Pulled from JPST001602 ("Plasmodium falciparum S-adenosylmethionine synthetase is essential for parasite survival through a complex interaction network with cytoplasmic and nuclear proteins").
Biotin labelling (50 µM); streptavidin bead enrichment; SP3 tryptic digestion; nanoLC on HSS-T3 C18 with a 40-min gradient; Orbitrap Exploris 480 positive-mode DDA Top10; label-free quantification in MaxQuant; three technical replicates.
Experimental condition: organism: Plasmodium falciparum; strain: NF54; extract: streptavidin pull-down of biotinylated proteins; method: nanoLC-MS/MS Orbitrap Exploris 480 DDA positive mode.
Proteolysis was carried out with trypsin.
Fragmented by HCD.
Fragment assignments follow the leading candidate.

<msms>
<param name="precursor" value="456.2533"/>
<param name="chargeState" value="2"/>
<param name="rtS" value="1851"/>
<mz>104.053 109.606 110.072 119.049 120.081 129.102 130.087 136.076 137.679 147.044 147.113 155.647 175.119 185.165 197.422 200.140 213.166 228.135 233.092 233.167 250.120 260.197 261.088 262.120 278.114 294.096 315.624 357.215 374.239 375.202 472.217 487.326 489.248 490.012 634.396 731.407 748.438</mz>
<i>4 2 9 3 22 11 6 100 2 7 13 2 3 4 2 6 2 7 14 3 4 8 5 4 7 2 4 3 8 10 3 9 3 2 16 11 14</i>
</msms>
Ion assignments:
- y1, 147.113
- y2, 260.197
- y3, 374.239
- y4, 487.326
- y5, 634.396
- y6, 748.438
- b2, 278.114
- y1-H2O, 129.102
- y1-NH3, 130.087
- y3-NH3, 357.215
- y6-NH3, 731.407
- b2-NH3, 261.088
- a2, 250.120
- internal-LN-CO, 200.140
- internal-LN, 228.135
- internal-NF, 262.120
- internal-NFL, 375.202
- internal-NFLN, 489.248
- imm F, 120.081
- imm Y, 136.076
Best candidate: YNFLNIK
How sure: likely
Also possible: YNFLNLK, long shot
Leucine and isoleucine cannot be told apart here.
Observed mass: 910.492 Da